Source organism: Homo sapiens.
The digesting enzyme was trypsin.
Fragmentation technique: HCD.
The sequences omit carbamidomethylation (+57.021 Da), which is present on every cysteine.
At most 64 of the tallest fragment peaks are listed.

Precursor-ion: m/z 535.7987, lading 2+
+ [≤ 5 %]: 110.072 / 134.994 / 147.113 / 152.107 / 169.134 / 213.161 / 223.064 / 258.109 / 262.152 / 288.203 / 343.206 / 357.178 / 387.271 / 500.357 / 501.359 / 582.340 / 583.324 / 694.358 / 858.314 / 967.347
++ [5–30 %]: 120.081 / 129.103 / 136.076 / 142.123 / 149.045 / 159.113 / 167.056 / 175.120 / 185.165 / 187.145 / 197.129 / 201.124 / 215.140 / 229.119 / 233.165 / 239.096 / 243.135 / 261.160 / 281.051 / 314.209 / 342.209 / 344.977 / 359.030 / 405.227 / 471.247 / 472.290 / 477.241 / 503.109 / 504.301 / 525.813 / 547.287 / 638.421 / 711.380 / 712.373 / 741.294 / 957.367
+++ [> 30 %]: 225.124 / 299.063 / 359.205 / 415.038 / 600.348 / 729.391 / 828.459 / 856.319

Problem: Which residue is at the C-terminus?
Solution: It is arginine (R).

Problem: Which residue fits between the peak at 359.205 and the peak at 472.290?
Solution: The two peaks differ by 113.085; this matches leucine or isoleucine (L/I), residue mass 113.084.

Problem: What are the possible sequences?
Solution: [Acetyl]-SLVEQLPSR [99%]

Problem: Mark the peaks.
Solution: 175.120 (y1), 185.165 (int LV-CO), 201.124 (int VE-CO), 213.161 (int LV), 215.140 (a2), 225.124 (b2-H2O), 229.119 (int VE), 243.135 (b2), 258.109 (int EQ), 262.152 (y2), 314.209 (a3), 357.178 (int VEQ), 359.205 (y3), 471.247 (b4), 472.290 (y4), 582.340 (y5-H2O), 583.324 (y5-NH3), 600.348 (y5), 711.380 (y6-H2O), 729.391 (y6), 828.459 (y7)

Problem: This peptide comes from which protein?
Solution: Intraflagellar transport protein 70B (IFT70B, Q8N4P2), residues 134 to 142.

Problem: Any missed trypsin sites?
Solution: None present.

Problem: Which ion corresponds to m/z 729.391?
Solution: Peak at m/z 729.391, assigned y6: the last 6 residues (EQLPSR), charge 1+.

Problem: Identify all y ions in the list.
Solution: y1, y2, y3, y4, y5, y6 and y7.